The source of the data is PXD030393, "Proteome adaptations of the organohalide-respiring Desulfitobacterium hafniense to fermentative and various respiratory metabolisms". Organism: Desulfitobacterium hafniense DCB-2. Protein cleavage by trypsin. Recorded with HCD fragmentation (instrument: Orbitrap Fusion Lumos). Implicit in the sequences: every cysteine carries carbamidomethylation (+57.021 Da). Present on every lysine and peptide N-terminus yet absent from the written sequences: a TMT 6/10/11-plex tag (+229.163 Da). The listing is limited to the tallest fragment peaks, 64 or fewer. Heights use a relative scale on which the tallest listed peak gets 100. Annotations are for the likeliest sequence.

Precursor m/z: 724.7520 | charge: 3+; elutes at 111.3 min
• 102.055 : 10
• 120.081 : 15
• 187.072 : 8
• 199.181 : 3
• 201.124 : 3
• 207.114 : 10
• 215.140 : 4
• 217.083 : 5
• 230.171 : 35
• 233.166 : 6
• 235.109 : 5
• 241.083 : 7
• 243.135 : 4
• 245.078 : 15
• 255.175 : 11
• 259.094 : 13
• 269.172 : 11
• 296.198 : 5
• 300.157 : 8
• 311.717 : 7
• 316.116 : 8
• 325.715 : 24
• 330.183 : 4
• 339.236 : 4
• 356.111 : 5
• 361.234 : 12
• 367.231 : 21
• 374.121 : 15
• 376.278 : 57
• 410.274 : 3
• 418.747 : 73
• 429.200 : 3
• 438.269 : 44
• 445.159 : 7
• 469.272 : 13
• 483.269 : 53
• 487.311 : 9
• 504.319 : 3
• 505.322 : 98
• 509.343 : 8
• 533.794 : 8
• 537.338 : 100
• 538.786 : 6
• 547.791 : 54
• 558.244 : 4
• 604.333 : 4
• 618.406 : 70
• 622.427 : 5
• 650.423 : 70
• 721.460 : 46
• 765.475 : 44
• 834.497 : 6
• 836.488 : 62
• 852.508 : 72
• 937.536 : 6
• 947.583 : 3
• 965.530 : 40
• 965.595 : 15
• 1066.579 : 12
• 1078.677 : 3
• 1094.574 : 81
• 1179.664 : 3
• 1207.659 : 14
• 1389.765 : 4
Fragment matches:
376.278	y1+ +K
505.322	y2+ +E
618.406	y3+ +I
765.475	y4+ +F
852.508	y5+ +S
965.595	y6+ +L
1078.677	y7+ +L
367.231	b1+ +H
438.269	b2+ +A
537.338	b3+ +V
269.172	b3++
650.423	b4+ +I
325.715	b4++
721.460	b5+ +A
361.234	b5++
836.488	b6+ +D
418.747	b6++
965.530	b7+ +E
483.269	b7++
1094.574	b8+ +E
547.791	b8++
1207.659	b9+ +L
604.333	b9++
487.311	y2-H2O+
834.497	y5-H2O+
947.583	y6-H2O+
538.786	b8-H2O++
1389.765	b11-H2O+
339.236	a1+
410.274	a2+
509.343	a3+
622.427	a4+
937.536	a7+
1066.579	a8+
1179.664	a9+
187.072	internal-AD
201.124	internal-LS
207.114	internal-SF-CO
215.140	internal-EL-CO
217.083	internal-DE-CO
235.109	internal-SF
241.083	internal-EE-H2O
243.135	internal-EL
245.078	internal-DE
259.094	internal-EE
300.157	internal-IAD
316.116	internal-ADE
356.111	internal-DEE-H2O
374.121	internal-DEE
429.200	internal-IADE
445.159	internal-ADEE
102.055	E immonium
120.081	F immonium
230.171	tag ion
Putative peptide: HAVIADEELLSFIEK [99%]
Chemical formula: C94[13C]8H164N20[15N]2O29
Precursor error: +4.5 ppm
Backbone bonds with an ion: 14 of 14
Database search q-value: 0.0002
Source protein: 3-dehydroquinate synthase (aroB, B8FQ90)
Location: 188-202
Taxon: Desulfitobacterium hafniense
Observed mass: 2171.234 Da
Stretches of unproven order: none